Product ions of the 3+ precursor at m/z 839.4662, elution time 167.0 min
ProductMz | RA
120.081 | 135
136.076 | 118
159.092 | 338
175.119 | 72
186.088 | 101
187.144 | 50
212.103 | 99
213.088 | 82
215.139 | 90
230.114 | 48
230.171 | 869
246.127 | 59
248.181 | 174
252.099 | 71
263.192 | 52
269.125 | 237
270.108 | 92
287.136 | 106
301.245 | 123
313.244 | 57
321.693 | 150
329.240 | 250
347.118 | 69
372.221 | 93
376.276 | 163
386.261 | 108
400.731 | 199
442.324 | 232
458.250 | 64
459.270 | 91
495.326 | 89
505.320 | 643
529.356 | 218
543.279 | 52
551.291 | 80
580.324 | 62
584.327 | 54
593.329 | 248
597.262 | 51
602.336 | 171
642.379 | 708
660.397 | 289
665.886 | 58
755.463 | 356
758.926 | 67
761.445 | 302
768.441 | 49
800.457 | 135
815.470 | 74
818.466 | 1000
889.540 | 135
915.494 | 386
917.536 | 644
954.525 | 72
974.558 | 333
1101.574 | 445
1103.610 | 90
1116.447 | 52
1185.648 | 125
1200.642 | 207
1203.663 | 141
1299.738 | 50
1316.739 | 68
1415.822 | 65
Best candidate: [TMT6plex]-VLSMTGVGQTLVWC[Carbamidomethyl]LHK[TMT6plex]E (99%)
PTMs: a TMT 6/10/11-plex tag on the N-terminus, carbamidomethylation on C14 and a TMT 6/10/11-plex tag on K17
Theoretical neutral mass: 2515.3697 Da
Precursor error: +2.8 ppm
Matched intensity: 78%
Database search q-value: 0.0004
Source protein: GTP cyclohydrolase 1 feedback regulatory protein (GCHFR, P30047)
Measured neutral mass: 2515.377 Da
Identified fragments:
- immonium W, 159.092
- internal GQ, 186.088
- internal TL-CO, 187.144
- internal QT-H2O, 212.103
- internal TL, 215.139
- internal QT, 230.114
- tag ion, 230.171
- internal GQT-H2O, 269.125
- internal GQT, 287.136
- a1, 301.245
- y3^2+, 321.693
- b1, 329.240
- internal WC[Carbamidomethyl], 347.118
- b2, 442.324
- y5^2+, 458.250
- internal HK[TMT6plex], 495.326
- y2, 505.320
- b3, 529.356
- y6^2+, 551.291
- internal WC[Carbamidomethyl]LH, 597.262
- y3, 642.379
- b4, 660.397
- y4, 755.463
- b5, 761.445
- internal C[Carbamidomethyl]LHK[TMT6plex], 768.441
- b6-H2O, 800.457
- b6, 818.466
- a7, 889.540
- y5, 915.494
- b7, 917.536
- b8, 974.558
- y6, 1101.574
- b10-H2O, 1185.648
- y7, 1200.642
- b10, 1203.663
- b11, 1316.739
- b12, 1415.822

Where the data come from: Sample origin: Homo sapiens. The sample: material: lung tissue; clinical group: never-smoker lung adenocarcinoma without EGFR or ALK alteration; extract: tryptic peptides, high-pH reversed-phase fraction, global proteome; fraction: 2. Digestion of the proteins employed trypsin. Peptides were fragmented with HCD and the spectra were recorded on Q Exactive.